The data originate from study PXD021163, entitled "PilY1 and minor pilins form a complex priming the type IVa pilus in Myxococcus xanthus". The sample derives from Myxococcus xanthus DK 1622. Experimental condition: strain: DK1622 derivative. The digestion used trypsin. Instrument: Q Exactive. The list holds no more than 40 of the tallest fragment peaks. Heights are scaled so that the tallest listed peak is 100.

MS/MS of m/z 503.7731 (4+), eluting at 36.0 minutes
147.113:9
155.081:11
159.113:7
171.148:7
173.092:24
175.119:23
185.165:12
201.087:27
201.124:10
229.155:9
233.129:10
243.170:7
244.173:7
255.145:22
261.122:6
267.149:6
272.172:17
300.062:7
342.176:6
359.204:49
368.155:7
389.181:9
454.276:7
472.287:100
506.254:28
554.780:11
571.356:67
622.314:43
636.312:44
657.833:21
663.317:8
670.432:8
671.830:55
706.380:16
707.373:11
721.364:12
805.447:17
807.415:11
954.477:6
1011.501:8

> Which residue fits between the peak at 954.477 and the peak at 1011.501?
Gap: 57.024 | Match: glycine (G) | Residue mass: 57.021

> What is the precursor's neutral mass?
2011.063 Da [(m/z − 1.00728) × 4].

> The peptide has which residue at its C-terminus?
R, arginine.

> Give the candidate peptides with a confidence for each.
KLNEQGHFGPYAVVLSPR (99%)

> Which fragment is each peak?
mz,ion
155.08,int GP
175.12,y1
201.12,int LS
233.13,int PY-CO
255.15,y2-NH3
261.12,int PY
272.17,y2
342.18,y3-NH3
359.20,y3
389.18,int GPYA
454.28,y4-H2O
472.29,y4
506.25,b9 2+
554.78,b10 2+
571.36,y5
636.31,b11 2+
663.32,b12-NH3 2+
671.83,b12 2+
721.36,b13 2+
807.42,b7
954.48,b8
1011.50,b9

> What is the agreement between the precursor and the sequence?
The computed m/z is 503.7733; the error is therefore -0.3 ppm.

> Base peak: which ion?
m/z 472.287 = y4; the last 4 residues (LSPR), charge 1+.

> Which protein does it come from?
Type 1 encapsulin shell protein EncA (encA, Q1D6H4), residues 171 to 188.